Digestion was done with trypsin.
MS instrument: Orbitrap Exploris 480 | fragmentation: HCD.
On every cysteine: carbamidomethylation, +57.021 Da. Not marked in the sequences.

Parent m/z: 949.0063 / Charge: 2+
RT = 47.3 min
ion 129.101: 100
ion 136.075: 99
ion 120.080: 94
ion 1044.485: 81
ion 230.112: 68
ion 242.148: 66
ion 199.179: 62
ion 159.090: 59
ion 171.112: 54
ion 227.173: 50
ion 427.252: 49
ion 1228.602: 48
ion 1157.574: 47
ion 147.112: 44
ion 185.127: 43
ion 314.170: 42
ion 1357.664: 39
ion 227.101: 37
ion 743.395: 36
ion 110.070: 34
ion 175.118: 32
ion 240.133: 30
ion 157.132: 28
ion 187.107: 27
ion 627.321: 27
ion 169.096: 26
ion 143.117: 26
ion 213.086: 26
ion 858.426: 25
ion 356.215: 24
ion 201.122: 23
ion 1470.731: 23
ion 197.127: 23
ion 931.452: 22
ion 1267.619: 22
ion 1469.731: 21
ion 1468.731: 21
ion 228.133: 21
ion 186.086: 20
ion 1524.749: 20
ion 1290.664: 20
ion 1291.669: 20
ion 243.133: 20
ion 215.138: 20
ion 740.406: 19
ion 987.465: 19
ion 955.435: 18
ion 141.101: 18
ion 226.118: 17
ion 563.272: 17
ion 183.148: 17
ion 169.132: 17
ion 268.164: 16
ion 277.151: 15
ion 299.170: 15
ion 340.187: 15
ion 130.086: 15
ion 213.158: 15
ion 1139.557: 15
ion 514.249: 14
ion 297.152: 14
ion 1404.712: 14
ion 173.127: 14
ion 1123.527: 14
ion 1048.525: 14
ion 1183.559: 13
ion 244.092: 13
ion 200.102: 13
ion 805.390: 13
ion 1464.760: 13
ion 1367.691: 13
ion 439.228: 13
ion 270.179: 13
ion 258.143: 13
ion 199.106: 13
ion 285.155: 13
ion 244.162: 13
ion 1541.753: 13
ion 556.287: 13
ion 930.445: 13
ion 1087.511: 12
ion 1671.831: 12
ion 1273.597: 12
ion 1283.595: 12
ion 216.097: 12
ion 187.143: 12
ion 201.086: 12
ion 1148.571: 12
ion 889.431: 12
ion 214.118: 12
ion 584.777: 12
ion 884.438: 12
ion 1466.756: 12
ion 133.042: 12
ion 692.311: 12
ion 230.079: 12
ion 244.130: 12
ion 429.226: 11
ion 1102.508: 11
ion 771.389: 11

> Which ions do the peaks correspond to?
185.127 (y2-H2O), 199.179 (a2), 227.173 (b2), 242.148 (ALG internal), 314.170 (y3-H2O), 356.215 (b3), 427.252 (b4), 429.226 (y4), 740.406 (b7), 743.395 (y7), 771.389 (y15++), 858.426 (y8), 987.465 (y9), 1044.485 (y10), 1139.557 (y11-H2O), 1157.574 (y11), 1228.602 (y12), 1357.664 (y13), 1367.691 (b13), 1468.731 (b14), 1469.731 (b14 isotope), 1470.731 (y14), 1524.749 (y15-NH3), 1541.753 (y15)

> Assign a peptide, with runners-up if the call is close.
IIEALEALGEDGRTPELA, 0.90

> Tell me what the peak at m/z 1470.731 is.
m/z 1470.731 = y14; the last 14 residues (LEALGEDGRTPELA), charge 1+.